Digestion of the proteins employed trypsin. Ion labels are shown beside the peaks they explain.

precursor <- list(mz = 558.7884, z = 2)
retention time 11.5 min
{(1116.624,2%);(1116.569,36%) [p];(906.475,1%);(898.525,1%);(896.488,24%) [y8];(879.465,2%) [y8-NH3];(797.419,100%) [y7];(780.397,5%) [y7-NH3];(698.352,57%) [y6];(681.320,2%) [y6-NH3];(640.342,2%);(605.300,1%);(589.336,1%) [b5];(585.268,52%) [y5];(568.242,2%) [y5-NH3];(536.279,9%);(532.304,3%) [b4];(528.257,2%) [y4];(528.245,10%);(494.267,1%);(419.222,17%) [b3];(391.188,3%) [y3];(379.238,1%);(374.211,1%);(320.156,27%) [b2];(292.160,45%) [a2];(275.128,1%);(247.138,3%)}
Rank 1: [+57.0215]-YVVLGHSER - 0.45; else [+57.0215]-YVVIGHSER - 0.45
These differ only by I and L, which have the same mass.
Measured neutral mass: 1115.562 Da